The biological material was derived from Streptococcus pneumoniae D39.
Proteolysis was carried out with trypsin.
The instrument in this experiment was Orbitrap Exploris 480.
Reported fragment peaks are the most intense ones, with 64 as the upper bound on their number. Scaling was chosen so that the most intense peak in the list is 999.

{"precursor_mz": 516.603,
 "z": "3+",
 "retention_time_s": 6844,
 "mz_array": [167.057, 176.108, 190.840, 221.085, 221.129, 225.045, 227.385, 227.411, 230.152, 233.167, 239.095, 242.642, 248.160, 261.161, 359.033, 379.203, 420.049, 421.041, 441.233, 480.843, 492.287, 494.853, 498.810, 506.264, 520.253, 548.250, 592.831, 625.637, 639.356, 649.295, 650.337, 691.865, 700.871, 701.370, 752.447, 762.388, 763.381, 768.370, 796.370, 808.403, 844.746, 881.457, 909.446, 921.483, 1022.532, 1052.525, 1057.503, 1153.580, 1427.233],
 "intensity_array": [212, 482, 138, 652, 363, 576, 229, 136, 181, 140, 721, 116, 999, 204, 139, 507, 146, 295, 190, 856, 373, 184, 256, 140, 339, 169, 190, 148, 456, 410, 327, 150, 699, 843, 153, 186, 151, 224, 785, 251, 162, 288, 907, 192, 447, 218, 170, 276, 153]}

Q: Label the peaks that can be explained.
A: 248.16: y2, 379.20: y3, 492.29: y4, 639.36: y5, 752.45: y6, 592.83: y9²⁺, 650.34: y10²⁺, 700.87: y11²⁺, 520.25: b4, 796.37: b6, 909.45: b7, 230.15: y2-H2O, 506.26: y8-NH3²⁺, 691.87: y11-H2O²⁺, 221.13: a2, 768.37: a6, 881.46: a7, 548.25: internal DRFE, 701.37: y11²⁺ isotope

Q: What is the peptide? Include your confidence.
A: FTDRFELFIMTK (0.98)

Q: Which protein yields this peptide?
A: Lysine--tRNA ligase (lysS, Q04LI2), residues 404 to 415.

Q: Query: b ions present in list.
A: b4, b6 and b7.

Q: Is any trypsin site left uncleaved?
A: The peptide has 1, after R4.